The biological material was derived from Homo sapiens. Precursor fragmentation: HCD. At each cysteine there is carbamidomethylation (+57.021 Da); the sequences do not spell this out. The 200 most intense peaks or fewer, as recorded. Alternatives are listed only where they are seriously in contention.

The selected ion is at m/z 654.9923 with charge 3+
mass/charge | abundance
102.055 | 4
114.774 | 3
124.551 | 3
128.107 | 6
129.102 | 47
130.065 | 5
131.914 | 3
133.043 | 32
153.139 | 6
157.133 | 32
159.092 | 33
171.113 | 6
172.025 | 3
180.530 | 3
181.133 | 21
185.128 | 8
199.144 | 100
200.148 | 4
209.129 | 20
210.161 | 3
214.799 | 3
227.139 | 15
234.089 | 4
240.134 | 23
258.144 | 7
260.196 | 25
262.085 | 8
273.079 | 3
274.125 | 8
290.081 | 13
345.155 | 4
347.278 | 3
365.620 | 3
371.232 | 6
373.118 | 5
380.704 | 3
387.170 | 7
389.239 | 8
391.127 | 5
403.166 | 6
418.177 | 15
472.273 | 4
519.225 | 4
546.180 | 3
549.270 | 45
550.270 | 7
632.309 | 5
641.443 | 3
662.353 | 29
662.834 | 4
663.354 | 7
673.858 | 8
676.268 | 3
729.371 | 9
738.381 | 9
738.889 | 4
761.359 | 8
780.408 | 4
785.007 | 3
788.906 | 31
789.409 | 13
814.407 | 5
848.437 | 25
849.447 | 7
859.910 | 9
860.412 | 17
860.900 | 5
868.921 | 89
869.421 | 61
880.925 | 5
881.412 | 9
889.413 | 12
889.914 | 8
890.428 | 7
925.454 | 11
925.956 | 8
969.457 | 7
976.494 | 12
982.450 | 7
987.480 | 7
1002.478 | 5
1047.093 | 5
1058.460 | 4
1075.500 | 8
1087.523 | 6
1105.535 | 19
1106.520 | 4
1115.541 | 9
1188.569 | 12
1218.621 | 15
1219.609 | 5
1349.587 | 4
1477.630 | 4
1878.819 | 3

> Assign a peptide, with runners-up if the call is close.
[+42.0106]-ALCTEKLEQWLCEKL
Confidence in the match: very high, 99%

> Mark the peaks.
- 102.06: immonium E
- 133.04: immonium C(cam)
- 159.09: immonium W
- 199.14: a2+
- 200.15: a2+ isotope
- 209.13: b2-H2O+
- 227.14: b2+
- 234.09: int CT-CO
- 240.13: int EK-H2O
- 258.14: int EK
- 260.20: y2+
- 262.09: int CT
- 290.08: int CE
- 371.23: y3-H2O+
- 373.12: int CTE-H2O
- 387.17: b3+
- 389.24: y3+
- 391.13: int CTE
- 403.17: int LCE
- 418.18: int CEK
- 472.27: int TEKL
- 519.23: int CTEK
- 549.27: y4+
- 550.27: y4+ isotope
- 662.35: y5+
- 663.35: y5+ isotope
- 673.86: y10++
- 729.37: y11-H2O++
- 738.38: y11++
- 738.89: y11++ isotope
- 788.91: y12++
- 789.41: y12++ isotope
- 848.44: y6+
- 849.45: y6+ isotope
- 859.91: y13-H2O++
- 860.41: y13-NH3++
- 868.92: y13++
- 869.42: y13++ isotope
- 925.45: y14++
- 925.96: y14++ isotope
- 976.49: y7+
- 987.48: b8+
- 1087.52: y8-H2O+
- 1105.54: y8+
- 1115.54: b9+
- 1218.62: y9+

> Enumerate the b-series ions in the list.
b2, b3, b8 and b9.